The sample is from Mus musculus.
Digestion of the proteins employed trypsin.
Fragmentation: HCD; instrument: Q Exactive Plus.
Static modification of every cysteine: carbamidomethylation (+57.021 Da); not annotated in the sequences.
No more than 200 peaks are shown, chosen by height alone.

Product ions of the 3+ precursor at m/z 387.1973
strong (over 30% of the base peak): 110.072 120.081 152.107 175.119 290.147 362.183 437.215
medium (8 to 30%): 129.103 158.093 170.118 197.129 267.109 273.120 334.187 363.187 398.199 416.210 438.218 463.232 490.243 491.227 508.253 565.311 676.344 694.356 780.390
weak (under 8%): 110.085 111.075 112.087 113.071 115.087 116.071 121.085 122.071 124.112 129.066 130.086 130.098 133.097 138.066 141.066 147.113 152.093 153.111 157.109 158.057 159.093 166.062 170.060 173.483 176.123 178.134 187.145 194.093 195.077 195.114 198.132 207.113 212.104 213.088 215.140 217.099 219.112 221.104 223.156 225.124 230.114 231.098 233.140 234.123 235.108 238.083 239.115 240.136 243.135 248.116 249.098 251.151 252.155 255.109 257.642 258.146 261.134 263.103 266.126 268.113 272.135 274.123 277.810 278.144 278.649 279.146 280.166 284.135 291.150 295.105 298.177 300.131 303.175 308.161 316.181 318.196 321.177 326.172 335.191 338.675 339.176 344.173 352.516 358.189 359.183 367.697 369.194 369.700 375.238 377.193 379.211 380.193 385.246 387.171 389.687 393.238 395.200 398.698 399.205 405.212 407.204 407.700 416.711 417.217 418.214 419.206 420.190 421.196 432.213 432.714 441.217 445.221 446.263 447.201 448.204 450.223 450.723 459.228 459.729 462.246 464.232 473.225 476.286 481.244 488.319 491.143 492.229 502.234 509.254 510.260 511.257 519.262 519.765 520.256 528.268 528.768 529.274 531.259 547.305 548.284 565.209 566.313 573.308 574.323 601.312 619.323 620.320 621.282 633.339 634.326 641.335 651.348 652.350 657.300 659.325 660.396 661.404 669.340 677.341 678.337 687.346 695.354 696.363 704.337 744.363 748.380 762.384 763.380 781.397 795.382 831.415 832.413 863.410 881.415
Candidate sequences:
- ELHEK[hydroxyisobutyryl]FDR 0.90
Elemental formula: C51H78N14O17 | Calculated monoisotopic mass: 1158.5669 Da | Precursor error: +2.7 ppm | Bonds covered: 6 of 7 | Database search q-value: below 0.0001
Peak assignments:
- 175.12: y1
- 290.15: y2
- 437.22: y3
- 219.11: y3 2+
- 651.35: y4
- 780.39: y5
- 459.23: y6 2+
- 243.14: b2
- 380.19: b3
- 157.11: y1-H2O
- 158.09: y1-NH3
- 272.14: y2-H2O
- 273.12: y2-NH3
- 419.21: y3-H2O
- 420.19: y3-NH3
- 633.34: y4-H2O
- 634.33: y4-NH3
- 762.38: y5-H2O
- 450.22: y6-H2O 2+
- 225.12: b2-H2O
- 491.23: b4-H2O
- 215.14: a2
- 223.16: LH-CO internal
- 235.11: FD-CO internal
- 239.12: HE-CO internal
- 249.10: HE-H2O internal
- 251.15: LH internal
- 263.10: FD internal
- 267.11: HE internal
- 463.23: HEK[hydroxyisobutyryl]-H2O internal
- 481.24: HEK[hydroxyisobutyryl] internal
- 110.07: Imm-H
- 112.09: Imm-R-NH3
- 120.08: Imm-F
- 111.08: Imm-H isotope
- 121.09: Imm-F isotope
- 176.12: y1 isotope
- 252.16: LH internal isotope
- 268.11: HE internal isotope
- 274.12: y2-NH3 isotope
- 291.15: y2 isotope
- 421.20: y3-NH3 isotope
- 438.22: y3 isotope
- 450.72: y6-H2O 2+ isotope
- 459.73: y6 2+ isotope
- 464.23: HEK[hydroxyisobutyryl]-H2O internal isotope
- 492.23: b4-H2O isotope
- 652.35: y4 isotope
- 763.38: y5-H2O isotope
- 781.40: y5 isotope